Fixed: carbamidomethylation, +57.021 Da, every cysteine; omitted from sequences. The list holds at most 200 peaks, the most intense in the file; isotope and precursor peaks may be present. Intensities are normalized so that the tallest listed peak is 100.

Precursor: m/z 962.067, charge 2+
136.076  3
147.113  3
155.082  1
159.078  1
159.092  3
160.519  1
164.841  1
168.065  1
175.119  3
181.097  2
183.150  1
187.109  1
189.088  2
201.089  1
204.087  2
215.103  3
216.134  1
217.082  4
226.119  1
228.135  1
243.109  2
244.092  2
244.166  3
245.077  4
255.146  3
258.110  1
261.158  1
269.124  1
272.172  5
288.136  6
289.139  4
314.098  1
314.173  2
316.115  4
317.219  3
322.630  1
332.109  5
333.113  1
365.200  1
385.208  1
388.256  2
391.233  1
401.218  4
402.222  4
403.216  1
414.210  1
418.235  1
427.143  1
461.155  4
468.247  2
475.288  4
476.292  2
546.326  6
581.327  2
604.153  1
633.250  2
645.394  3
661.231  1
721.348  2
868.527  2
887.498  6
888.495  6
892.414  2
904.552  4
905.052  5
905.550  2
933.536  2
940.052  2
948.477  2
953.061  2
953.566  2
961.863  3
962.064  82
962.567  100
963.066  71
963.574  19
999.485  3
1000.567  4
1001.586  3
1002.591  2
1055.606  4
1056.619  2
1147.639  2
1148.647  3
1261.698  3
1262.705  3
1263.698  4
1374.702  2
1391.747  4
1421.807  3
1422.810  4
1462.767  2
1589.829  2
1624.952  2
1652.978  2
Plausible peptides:
- DVVATLLRPQQFGLIPR	0.90
Mods: none | Calculated mass: 1922.1102 Da | Share of listed intensity explained: 63% | Neutral mass: 1922.119 Da
Peak labels:
175.119	y_1
272.172	y_2
1055.606	y_9
904.552	y_16(2+)
215.103	b_2
314.173	b_3
385.208	b_4
868.527	b_8
255.146	y_2-NH3
468.247	b_5-H2O
581.327	b_6-H2O
187.109	a_2
953.061	prec-H2O(2+)
962.064	prec(2+)
905.052	y_16(2+) M+1
905.550	y_16(2+) M+2
953.566	prec-H2O(2+) M+1
962.567	prec(2+) M+1
963.066	prec(2+) M+2
963.574	prec(2+) M+3
Probably co-isolated: SEDEAENFINQVASAGLK, charge 2, m/z 961.46; its peaks: y_1 147.113, b_2 217.082, y_3 317.219, b_3 332.109, y_4 388.256, b_4 461.155, y_5 475.288, y_6 546.326, y_7 645.394, b_6 661.231, y_9 887.498, y_12 1261.698

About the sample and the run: Protein digestion was performed with trypsin. How were the ions fragmented? By HCD.